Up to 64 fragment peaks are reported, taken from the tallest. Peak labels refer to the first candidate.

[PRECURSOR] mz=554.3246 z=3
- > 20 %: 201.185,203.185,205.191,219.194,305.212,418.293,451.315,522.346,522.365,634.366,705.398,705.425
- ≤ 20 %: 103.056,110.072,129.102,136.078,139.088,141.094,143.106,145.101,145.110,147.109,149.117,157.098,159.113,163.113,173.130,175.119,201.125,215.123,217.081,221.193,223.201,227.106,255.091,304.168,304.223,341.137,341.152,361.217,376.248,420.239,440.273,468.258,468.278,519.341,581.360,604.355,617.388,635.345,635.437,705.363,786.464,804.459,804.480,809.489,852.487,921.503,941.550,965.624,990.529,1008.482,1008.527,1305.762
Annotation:
* 451.315 = y1 +K(itraq8)
* 522.346 = y2 +A
* 635.437 = y3 +L
* 809.489 = y5 +SS
* 418.293 = b1 +(itraq8)-I
* 519.341 = b2 +T
* 634.366 = b3 +D
* 705.398 = b4 +A
* 852.487 = b5 +F
* 921.503 = b6-H2O
* 1008.527 = b7-H2O
* 305.212 = intact tag
Matches:
1. (itraq8)-ITDAFSSLAK(itraq8)	0.99
Molecular formula: C61[13C]14H125N17[15N]2O22 | Error: -8.3 ppm | Bonds covered: 8 of 9 | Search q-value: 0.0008 | Source protein: VPS33B late endosome and lysosome associated (VPS33B, A0ABI7YFW5) | Taxon: Felis catus | Observed mass: 1659.952 Da | Order not shown by the fragments: none

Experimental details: The material is from Felis catus. Sample conditions: time: 7 days post-infection. Proteolytic enzyme: trypsin. Instrument = TripleTOF 5600.